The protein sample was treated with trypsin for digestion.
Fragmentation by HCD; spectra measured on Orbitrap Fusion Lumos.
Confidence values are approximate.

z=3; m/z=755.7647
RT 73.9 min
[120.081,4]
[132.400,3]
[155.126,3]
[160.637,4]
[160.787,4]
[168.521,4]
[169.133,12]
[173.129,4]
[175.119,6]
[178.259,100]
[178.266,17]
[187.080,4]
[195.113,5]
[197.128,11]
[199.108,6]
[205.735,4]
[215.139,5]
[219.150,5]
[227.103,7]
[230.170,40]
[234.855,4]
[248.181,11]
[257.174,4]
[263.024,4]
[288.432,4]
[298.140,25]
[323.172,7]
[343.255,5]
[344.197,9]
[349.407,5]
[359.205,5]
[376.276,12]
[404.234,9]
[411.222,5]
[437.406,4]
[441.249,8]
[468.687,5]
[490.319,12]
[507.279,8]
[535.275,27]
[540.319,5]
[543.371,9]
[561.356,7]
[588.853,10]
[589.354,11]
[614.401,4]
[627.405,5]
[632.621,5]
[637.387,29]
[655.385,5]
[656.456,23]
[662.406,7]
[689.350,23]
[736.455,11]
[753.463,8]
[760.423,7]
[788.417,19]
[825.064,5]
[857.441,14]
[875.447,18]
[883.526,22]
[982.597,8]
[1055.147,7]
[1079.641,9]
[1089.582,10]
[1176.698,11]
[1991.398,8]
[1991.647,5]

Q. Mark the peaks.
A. 376.28 (y1); 490.32 (y2); 637.39 (y3); 736.46 (y4); 883.53 (y5); 982.60 (y6); 1079.64 (y7); 1176.70 (y8); 588.85 (y8^2); 404.23 (b2); 535.28 (b3); 689.35 (b5); 788.42 (b6); 875.45 (b7); 1089.58 (b9); 857.44 (b7-H2O); 507.28 (a3); 760.42 (a6); 344.20 (internal PVF); 441.25 (internal PPVF); 540.32 (internal PPVFV); 120.08 (imm. F); 230.17 (intact tag); 589.35 (y8^2+i)

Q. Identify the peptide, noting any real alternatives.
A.
  [+229.1629]-SSMPGVSLTPPVFVFNK[+229.1629] [high, 99%]

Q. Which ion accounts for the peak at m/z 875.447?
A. At m/z 875.447 the ion is b7, which denotes the first 7 residues (SSMPGVS), charge 1+.

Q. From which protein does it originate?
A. Transmembrane and coiled coil domains 3 (Tmcc3, A0A3L7IJJ1), residues 186 to 202; the same sequence is also encoded elsewhere (other genes: 1).